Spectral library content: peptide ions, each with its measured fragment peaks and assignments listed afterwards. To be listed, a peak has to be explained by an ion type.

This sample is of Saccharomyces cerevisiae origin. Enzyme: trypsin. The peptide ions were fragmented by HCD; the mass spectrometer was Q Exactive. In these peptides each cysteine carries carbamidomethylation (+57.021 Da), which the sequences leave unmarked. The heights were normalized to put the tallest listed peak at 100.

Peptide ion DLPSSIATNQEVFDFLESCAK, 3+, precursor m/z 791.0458
201.123	71	a(2)
218.150	10	y(2)
229.118	23	b(2)
235.107	8	int(FD-CO)
243.111	10	int(NQ)
254.114	9	int(PSS-H2O)
263.104	14	int(FD)
272.124	7	int(PSS)
372.149	13	int(NQE)
378.182	18	y(3)
385.209	11	int(LPSS)
456.247	13	int(PSSIA)
465.212	56	y(4)
473.200	14	int(TNQE)
482.227	15	b(5)-H2O
557.291	22	int(PSSIAT)
576.243	14	y(5)-H2O
594.254	40	y(5)
707.346	45	y(6)
854.409	40	y(7)
969.441	57	y(8)
1027.507	16	b(10)
1116.508	100	y(9)
1215.565	34	y(10)
1344.610	15	y(11)
Chance of being right: 0.99

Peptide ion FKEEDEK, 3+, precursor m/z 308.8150
84.045	13	Imm-E-H2O
84.082	52	Imm-K-NH3
88.040	4	Imm-D
102.056	15	Imm-E
120.081	100	Imm-F
129.103	50	y(1)-H2O
130.087	12	y(1)-NH3
147.113	22	y(1)
258.145	25	y(2)-H2O
276.154	16	y(2)
380.181	5	y(6)-H2O^2
380.673	10	y(6)-NH3^2
389.186	12	y(6)^2
391.184	4	y(3)
405.212	3	b(3)
502.214	9	y(4)-H2O
649.273	5	b(5)
Chance of being right: 0.98

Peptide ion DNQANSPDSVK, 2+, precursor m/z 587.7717
84.045	41	Imm-Q-NH3
84.082	71	Imm-K-NH3
88.040	57	a(1)
101.072	70	Imm-Q
129.103	64	y(1)-H2O
147.113	63	y(1)
213.051	23	b(2)-NH3
230.078	78	b(2)
246.183	28	y(2)
333.216	24	y(3)
341.109	30	b(3)-NH3
358.139	46	b(3)
429.168	21	b(4)
464.236	25	y(9)-H2O^2
545.294	67	y(5)
632.327	43	y(6)
746.366	84	y(7)
817.410	100	y(8)
928.432	36	y(9)-NH3
Chance of being right: 0.99